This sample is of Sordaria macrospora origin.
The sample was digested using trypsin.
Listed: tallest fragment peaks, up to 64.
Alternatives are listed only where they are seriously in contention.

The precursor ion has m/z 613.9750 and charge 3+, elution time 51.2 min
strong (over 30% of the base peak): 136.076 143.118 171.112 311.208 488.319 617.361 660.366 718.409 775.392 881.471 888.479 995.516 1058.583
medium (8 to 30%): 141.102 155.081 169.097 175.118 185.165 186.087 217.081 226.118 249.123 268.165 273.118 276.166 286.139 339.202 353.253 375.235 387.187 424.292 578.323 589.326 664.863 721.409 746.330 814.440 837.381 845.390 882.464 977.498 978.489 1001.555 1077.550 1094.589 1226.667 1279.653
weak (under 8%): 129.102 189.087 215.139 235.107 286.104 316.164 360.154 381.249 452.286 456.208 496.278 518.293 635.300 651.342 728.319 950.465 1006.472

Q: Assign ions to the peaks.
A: 276.166 y2 +RT | 375.235 y3 +V | 488.319 y4 +L | 617.361 y5 +E | 718.409 y6 +T | 881.471 y7 +Y | 995.516 y8 +N | 1094.589 y9 +V | 1279.653 y11 +GQ | 171.112 b2 +AV | 286.139 b3 +D | 387.187 b4 +T | 746.330 b8 | 977.498 y8-H2O | 978.489 y8-NH3 | 1077.550 y9-NH3 | 456.208 b5-H2O | 728.319 b8-H2O | 143.118 a2 | 186.087 int. GQ | 189.087 int. TS | 217.081 int. DT | 273.118 int. SGQ | 360.154 int. SSGQ | 136.076 imm(Y)

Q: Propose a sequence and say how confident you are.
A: AVDTSSGQVNYTELVRT, 0.99

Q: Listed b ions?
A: b2, b3, b4 and b8.

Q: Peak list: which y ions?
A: y2, y3, y4, y5, y6, y7, y8, y9 and y11.

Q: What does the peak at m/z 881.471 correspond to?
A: mz=881.471; ion=y7; description=the last 7 residues (YTELVRT), charge 1+

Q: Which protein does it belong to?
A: Calmodulin (SMACR_04743, A0A8S9A6H6), residues 119 to 135.